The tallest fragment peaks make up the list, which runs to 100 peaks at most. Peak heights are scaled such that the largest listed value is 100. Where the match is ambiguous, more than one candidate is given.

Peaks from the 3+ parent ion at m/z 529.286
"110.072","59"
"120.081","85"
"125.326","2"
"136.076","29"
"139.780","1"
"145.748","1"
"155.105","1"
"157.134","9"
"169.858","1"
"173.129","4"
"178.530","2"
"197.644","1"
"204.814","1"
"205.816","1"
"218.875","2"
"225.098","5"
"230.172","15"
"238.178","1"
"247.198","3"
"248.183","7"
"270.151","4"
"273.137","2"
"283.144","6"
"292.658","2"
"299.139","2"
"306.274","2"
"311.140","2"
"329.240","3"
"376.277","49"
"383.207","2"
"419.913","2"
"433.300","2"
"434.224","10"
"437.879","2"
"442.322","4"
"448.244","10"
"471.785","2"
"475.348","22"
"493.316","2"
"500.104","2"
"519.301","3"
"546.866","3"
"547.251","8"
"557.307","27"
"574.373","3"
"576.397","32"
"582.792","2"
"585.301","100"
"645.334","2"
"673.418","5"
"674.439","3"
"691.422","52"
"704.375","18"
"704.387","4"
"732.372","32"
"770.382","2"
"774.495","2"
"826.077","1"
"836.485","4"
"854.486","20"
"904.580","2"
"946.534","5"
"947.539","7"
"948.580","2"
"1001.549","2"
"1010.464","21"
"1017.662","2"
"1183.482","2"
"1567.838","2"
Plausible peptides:
1. (tmt)-W(diox)HFYDTVK(tmt)	0.90
Modified residues: a TMT 6/10/11-plex tag on the N-terminus, dioxidation on W1 and a TMT 6/10/11-plex tag on K8; Formula: C70[13C]8H110N14[15N]2O19; Explained intensity: 82%; Backbone bonds with an ion: 7 of 7; Source protein: Succinate dehydrogenase [ubiquinone] flavoprotein subunit, mitochondrial (Sdha, Q8K2B3); Position in protein: 121-128; Measured neutral mass: 1584.836 Da
Assigned peaks: 110.072 (H immonium); 120.081 (F immonium); 136.076 (Y immonium); 230.172 (cleaved tag); 238.178 (y2^2+); 283.144 (FY-CO internal); 311.140 (FY internal); 376.277 (y1); 448.244 (b1); 475.348 (y2); 547.251 (b6-H2O^2+); 557.307 (a2); 576.397 (y3); 585.301 (b2); 673.418 (y4-H2O); 691.422 (y4); 704.375 (a3); 732.372 (b3); 836.485 (y5-H2O); 854.486 (y5); 1001.549 (y6); 1010.464 (b5)

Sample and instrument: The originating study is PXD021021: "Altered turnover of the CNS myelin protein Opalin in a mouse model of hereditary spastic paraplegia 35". The specimen is from Mus musculus. Proteolysis: trypsin. The spectra were recorded on LTQ Orbitrap Velos. These are deconvoluted peaks, so an ion of higher charge, the precursor included, can appear at its 1+ m/z.